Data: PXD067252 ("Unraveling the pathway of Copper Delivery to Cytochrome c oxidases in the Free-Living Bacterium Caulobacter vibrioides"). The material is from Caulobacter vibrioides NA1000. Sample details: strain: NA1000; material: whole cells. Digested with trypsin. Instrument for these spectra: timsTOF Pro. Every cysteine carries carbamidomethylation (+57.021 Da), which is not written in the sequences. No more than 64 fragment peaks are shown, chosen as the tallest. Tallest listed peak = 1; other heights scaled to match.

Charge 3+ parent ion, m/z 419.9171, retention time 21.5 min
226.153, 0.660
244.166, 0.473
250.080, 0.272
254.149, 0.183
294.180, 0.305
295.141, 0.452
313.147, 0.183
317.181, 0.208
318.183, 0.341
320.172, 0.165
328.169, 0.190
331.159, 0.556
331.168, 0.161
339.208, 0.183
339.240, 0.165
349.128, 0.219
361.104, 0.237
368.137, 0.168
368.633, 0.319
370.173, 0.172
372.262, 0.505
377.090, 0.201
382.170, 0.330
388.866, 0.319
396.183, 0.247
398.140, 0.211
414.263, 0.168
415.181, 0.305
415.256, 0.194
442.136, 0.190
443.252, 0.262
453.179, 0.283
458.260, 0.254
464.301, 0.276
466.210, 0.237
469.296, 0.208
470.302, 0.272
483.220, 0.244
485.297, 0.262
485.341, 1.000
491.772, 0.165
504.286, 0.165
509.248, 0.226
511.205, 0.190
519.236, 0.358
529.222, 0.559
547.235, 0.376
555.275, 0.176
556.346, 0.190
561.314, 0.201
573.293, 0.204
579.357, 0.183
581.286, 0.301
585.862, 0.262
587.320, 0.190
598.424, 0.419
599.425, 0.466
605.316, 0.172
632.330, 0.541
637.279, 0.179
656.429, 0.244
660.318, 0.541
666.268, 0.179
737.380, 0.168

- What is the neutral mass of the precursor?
  Applying (m/z − 1.00728) × 3 yields 1256.729 Da.

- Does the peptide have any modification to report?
  Nope.

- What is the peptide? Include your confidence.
  SDKSELLLKPK (confidence 0.99)

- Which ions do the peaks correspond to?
  226.153 [y2-H2O]; 244.166 [y2]; 313.147 [b3-H2O]; 331.159 [b3]; 339.240 [internal LKP]; 372.262 [y3]; 443.252 [internal SELL]; 458.260 [internal KSEL]; 464.301 [y8(2+)]; 485.341 [y4]; 529.222 [b5-H2O]; 547.235 [b5]; 585.862 [y10(2+)]; 598.424 [y5]; 660.318 [b6]

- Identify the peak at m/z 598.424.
  m/z 598.424 represents y5, namely the last 5 residues (LLKPK), charge 1+.

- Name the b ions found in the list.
  b3, b5 and b6.

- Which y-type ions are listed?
  y2, y3, y4, y5, y8 and y10.

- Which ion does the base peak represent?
  Ion y4 is the peak at m/z 485.341: the last 4 residues (LKPK), charge 1+.